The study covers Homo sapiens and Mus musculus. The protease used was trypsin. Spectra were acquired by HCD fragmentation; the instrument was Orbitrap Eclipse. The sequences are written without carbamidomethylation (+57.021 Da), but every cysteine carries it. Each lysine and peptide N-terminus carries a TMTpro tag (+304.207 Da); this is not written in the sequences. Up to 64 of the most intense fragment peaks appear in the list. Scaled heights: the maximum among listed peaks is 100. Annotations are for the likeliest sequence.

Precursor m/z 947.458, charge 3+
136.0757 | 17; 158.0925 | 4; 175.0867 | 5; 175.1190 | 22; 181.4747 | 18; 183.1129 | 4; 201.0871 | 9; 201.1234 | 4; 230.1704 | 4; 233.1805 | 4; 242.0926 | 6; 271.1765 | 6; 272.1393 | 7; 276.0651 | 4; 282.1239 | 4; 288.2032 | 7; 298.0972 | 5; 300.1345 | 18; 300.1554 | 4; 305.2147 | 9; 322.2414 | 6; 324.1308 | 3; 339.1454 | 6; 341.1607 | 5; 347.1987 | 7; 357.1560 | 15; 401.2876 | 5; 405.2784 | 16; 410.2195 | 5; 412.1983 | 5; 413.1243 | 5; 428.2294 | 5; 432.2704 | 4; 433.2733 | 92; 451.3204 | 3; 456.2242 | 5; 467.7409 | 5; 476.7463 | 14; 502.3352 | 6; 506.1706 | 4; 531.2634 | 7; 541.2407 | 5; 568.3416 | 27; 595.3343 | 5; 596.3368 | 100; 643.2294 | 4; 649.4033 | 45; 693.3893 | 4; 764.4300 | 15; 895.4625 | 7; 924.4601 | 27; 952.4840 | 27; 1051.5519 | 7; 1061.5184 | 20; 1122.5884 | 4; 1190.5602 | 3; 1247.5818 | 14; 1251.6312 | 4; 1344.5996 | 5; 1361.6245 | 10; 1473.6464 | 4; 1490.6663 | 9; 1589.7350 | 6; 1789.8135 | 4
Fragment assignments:
y1 +R	175.1190
y2 +L	288.2032
y3 +I	401.2876
y4 +T	502.3352
y5 +F	649.4033
y6 +D	764.4300
y7 +C	924.4601
y8 +H	1061.5184
y8++	531.2634
y9 +E	1190.5602
y10 +G	1247.5818
y11 +N	1361.6245
y12 +E	1490.6663
y13 +V	1589.7350
y15 +AE	1789.8135
b1 +Q	433.2733
b2 +Y	596.3368
b3 +P	693.3893
b4 +W[Oxidation]	895.4625
b5 +G	952.4840
b6 +V	1051.5519
b7 +A	1122.5884
b8 +E	1251.6312
y1-NH3	158.0925
y2-NH3	271.1765
y11-NH3	1344.5996
y12-NH3	1473.6464
a1	405.2784
a2	568.3416
AE internal	201.0871
PW[Oxidation]-CO internal	272.1393
CD internal	276.0651
HC internal	298.0972
PW[Oxidation] internal	300.1345
VAE internal	300.1554
GEH internal	324.1308
PW[Oxidation]G internal	357.1560
HCD internal	413.1243
PW[Oxidation]GV internal	456.2242
imm Y	136.0757
cleaved tag	305.2147
Assignment: QYPW[Oxidation]GVAEVENGEHCDFTILR (90%)
Elemental formula: C120[13C]7H187N31[15N]2O39S | Calculated monoisotopic mass: 2839.3560 Da | Bonds covered: 20 of 20 | Order not fixed by the main ion series: none